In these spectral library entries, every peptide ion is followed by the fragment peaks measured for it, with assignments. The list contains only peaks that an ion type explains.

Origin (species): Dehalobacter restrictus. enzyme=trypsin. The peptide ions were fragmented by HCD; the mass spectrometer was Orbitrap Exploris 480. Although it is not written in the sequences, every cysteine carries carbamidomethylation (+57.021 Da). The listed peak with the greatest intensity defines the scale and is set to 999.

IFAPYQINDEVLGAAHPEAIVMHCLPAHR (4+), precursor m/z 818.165
110.0712	625	immonium H
120.0807	999	immonium F
136.0757	478	immonium Y
175.1190	610	y1
233.1650	945	a2
242.1504	218	int. LGA
261.1600	925	b2
298.1402	241	int. PEA
332.1970	247	b3
389.1822	667	int. PYQ
480.2680	520	y4
502.2664	170	int. PYQI
593.3515	204	y5
735.3672	233	y26++++
735.6159	341	y26++++ isotope
735.8688	274	y26++++ 2nd isotope
753.3813	603	y6
765.8860	643	y13++
834.4144	203	y14++
890.4429	305	y7
933.9643	624	y17++
990.5074	504	y18++
1021.4845	226	y8
1120.5518	192	y9
1162.0724	170	y21++
1219.0985	328	y22++
1275.6384	169	y23++
1276.1393	331	y23++ isotope
1530.7678	377	y13
Probability correct: 99%